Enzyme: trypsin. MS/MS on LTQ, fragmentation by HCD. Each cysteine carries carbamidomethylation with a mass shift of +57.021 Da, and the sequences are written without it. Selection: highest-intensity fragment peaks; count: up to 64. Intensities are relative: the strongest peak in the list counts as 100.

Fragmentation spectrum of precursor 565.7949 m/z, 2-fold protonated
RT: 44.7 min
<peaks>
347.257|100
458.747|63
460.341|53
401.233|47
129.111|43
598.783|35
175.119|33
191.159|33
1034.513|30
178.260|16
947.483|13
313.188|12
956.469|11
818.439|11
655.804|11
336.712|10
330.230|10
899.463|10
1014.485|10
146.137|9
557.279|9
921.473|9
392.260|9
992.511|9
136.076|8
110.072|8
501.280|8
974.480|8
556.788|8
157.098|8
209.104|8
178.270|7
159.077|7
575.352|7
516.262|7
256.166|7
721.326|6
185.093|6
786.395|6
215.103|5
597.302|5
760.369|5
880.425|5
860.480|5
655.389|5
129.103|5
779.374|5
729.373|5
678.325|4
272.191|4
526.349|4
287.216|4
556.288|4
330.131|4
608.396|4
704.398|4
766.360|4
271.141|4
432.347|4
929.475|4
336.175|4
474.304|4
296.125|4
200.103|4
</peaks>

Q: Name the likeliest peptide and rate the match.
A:
* VDDEELVRR	99%

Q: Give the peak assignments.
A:
- 458.747: y7^2
- 401.233: y6^2
- 175.119: y1
- 956.469: b8
- 336.712: y5^2
- 899.463: y7-NH3
- 1014.485: y8-NH3
- 557.279: parent-NH3^2
- 556.788: parent-H2O^2
- 516.262: y8^2
- 215.103: b2
- 655.389: y5-NH3
- 272.191: y4^2
- 526.349: y4-NH3
- 330.131: b3

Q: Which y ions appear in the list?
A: y1, y4, y5, y6, y7 and y8.

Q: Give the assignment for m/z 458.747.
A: The ion observed at m/z 458.747 is y7^2. It represents the last 7 residues (DEELVRR), charge 2+.

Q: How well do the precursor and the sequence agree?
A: A theoretical m/z of 565.7937 puts the error at +2.2 ppm.